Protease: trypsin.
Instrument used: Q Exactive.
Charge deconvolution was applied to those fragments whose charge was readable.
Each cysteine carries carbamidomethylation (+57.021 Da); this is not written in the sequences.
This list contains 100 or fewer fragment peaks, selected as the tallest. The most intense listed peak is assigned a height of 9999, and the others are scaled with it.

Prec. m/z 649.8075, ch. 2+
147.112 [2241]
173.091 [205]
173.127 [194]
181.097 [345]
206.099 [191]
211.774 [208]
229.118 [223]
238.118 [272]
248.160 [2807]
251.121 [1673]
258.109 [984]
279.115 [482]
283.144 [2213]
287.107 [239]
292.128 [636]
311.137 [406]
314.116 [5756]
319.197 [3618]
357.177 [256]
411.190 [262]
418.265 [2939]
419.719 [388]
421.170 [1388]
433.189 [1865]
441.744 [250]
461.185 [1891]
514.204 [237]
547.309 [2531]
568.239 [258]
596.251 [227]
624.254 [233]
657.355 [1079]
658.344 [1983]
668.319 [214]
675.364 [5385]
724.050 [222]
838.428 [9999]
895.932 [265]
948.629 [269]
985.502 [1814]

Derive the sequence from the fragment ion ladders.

Neutral precursor mass: 1297.600 Da, from m/z 649.8075 at charge 2+.

From a start of water plus a proton (19.018), the y ions read from the C-terminal end:
y1 147.112: +128.094 = K
y2 248.160: +101.048 = T
y3 319.197: +71.037 = A
y4 418.265: +99.068 = V
y5 547.309: +129.044 = E
y6 675.364: +128.055 = Q
y7 838.428: +163.064 = Y
y8 985.502: +147.074 = F
Step from the last y ion to MH+: 313.11 = an unread stretch

b series, N-terminal end first, starting from the mass of a proton (1.007):
b? 314.116: +313.109 = an unread stretch
b? 461.185: +147.069 = F
b? 624.254: +163.069 = Y

These singly charged ions give only part of the sequence: (313.109 Da)FYQEVATK.

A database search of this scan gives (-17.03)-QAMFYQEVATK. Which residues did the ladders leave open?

(-17.03)-QAM accounts for the 313.109 gap (calc. 313.110).
Total: 1297.601 Da calculated, 1297.600 Da from the precursor.

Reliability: 0.99
Peak annotations: y_1 = 147.112 | internal AT = 173.091 | internal EV = 229.118 | y_2 = 248.160 | internal MF-CO = 251.121 | internal QE = 258.109 | internal MF = 279.115 | internal FY-CO = 283.144 | internal YQ = 292.128 | internal FY = 311.137 | b_3 = 314.116 | y_3 = 319.197 | internal QEV = 357.177 | y_4 = 418.265 | y_7^2 = 419.719 | internal YQE = 421.170 | a_4 = 433.189 | b_4 = 461.185 | y_5 = 547.309 | internal FYQE = 568.239 | a_5 = 596.251 | b_5 = 624.254 | y_6-H2O = 657.355 | y_6-NH3 = 658.344 | y_6 = 675.364 | y_7 = 838.428 | y_8 = 985.502